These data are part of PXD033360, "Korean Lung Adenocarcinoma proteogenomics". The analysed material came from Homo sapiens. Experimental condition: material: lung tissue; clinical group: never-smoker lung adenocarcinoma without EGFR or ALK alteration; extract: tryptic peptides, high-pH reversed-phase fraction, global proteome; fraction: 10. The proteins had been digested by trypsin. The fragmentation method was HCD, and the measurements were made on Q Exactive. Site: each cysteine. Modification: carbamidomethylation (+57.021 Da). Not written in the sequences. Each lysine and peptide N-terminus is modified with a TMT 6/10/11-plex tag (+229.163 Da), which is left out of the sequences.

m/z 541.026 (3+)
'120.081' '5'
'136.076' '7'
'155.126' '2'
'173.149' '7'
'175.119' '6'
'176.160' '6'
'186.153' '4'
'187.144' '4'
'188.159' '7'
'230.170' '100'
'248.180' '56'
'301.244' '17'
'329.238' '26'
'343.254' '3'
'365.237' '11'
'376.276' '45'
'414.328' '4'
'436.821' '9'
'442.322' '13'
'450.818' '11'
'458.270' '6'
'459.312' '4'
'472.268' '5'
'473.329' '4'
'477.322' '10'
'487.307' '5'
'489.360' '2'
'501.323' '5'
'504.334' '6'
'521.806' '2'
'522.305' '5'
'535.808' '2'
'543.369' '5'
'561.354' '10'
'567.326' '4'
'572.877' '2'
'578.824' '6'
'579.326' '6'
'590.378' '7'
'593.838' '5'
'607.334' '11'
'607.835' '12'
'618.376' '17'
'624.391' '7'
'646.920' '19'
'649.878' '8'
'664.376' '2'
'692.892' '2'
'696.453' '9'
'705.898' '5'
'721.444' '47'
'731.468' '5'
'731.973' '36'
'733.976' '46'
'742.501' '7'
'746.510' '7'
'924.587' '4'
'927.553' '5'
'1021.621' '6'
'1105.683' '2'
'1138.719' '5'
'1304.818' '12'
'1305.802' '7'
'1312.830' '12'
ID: VITKPFTK (very high, 99%)
Elemental formula: C69[13C]12H136N13[15N]3O17; Calculated monoisotopic mass: 1620.0583 Da; Share of listed intensity explained: 44%; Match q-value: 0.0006; From protein: Sodium-dependent phosphate transport protein 2B (SLC34A2, O95436); Taxon: Homo sapiens; Order not shown by the fragments: none
Identified fragments:
230.170 → intact tag
721.444 → y4+
376.276 → y1+
329.238 → b1+
646.920 → y7++
301.244 → a1+
442.322 → b2+
450.818 → b4++
477.322 → y2+
590.378 → y6++
624.391 → y3+
543.369 → b3+
120.081 → F immonium
459.312 → y2-H2O+
414.328 → a2+
572.877 → b6++